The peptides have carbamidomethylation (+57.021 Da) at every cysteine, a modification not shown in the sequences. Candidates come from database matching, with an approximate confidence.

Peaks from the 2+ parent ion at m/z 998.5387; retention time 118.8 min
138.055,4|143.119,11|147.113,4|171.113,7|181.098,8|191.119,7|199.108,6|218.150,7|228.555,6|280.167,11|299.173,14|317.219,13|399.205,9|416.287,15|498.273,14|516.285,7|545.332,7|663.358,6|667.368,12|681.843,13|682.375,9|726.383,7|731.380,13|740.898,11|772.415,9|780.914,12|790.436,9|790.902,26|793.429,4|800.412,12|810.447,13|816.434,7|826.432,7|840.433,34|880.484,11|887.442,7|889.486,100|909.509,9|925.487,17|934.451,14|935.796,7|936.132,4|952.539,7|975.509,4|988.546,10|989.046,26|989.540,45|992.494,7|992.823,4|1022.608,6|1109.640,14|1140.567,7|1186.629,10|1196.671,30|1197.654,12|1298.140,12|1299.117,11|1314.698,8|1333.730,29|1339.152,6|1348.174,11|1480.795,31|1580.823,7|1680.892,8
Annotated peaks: 147.113 y1 +K, 218.150 y2 +A, 317.219 y3 +V, 416.287 y4 +V, 545.332 y5 +E, 810.447 y7 +QH, 909.509 y8 +V, 1022.608 y9 +L, 1109.640 y10 +S, 1196.671 y11 +S, 1333.730 y12 +H, 667.368 y12²⁺, 1480.795 y13 +F, 740.898 y13²⁺, 790.436 y14²⁺ +V, 1680.892 y15 +T, 889.486 y16²⁺ +P, 516.285 b5, 663.358 b6 +F, 800.412 b7 +H, 887.442 b8 +S, 1186.629 b11 +SLV, 1314.698 b12 +Q, 726.383 b13²⁺ +H, 790.902 b14²⁺ +E, 840.433 b15²⁺ +V, 925.487 b17²⁺ +VA, 793.429 y7-NH3, 880.484 y16-H2O²⁺, 399.205 b4-H2O, 498.273 b5-H2O, 191.119 a2, 772.415 a7, 989.540 precursor-H2O²⁺, 143.119 internal-VA-CO, 171.113 internal-VA, 181.098 internal-PT-H2O, 199.108 internal-PT
Top candidate: AFPTVFHSSLVQHEVVAK - 99%
Modifications: none; Elemental formula: C93H142N24O25; Explained intensity: 71%; Bonds covered: 16 of 17; Neutral mass: 1995.063 Da

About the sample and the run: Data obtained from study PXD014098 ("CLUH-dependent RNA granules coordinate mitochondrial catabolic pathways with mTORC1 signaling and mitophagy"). Source organism: Mus musculus. The digest was prepared with trypsin. Mass spectrometer Q Exactive, fragmentation HCD.